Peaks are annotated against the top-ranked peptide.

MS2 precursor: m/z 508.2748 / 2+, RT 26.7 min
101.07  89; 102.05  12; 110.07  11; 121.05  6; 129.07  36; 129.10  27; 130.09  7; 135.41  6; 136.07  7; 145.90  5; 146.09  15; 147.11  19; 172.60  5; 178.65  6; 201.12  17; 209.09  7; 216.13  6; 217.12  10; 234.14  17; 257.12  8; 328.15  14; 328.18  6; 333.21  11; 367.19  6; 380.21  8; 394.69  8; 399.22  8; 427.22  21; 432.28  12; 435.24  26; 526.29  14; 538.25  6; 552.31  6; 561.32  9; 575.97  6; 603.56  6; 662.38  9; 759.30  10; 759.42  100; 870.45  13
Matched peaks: y1 147.11 | y2 234.14 | y3 333.21 | y4 432.28 | y5 561.32 | y6 662.38 | y7 759.42 | y7++ 380.21 | b2 129.07 | b3 257.12 | y1-H2O 129.10 | y1-NH3 130.09 | y2-H2O 216.13 | y2-NH3 217.12 | y8-NH3 870.45 | y8-H2O++ 435.24 | a2 101.07 | int PTE 328.15 | int EVV 328.18 | int PTEV 427.22 | int PTEVV 526.29 | Imm-E 102.05
Best match: GAQPTEVVSK
Chance of being right: 99%
Next best: none close
Modifications: none
Backbone bonds with an ion: 8 of 9
Protein: Small ribosomal subunit protein bS16 (rpsP, A0ABX6J5R7)
Position in protein: 63-72
Neutral mass: 1014.535 Da
Order not fixed by the main ion series: G1-A2

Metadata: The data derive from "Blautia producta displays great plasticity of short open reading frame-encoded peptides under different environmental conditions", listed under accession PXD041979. Sampled organism(s): Blautia producta ATCC 27340 = DSM 2950. Conditions of this sample: strain: DSM 2950; genome: CP039126; material: cells; time: exponential phase; medium: YCFA; extract: low-molecular-weight fraction, basic depletion (ACN/TEAB). The protease used was trypsin. Fragmentation technique: HCD.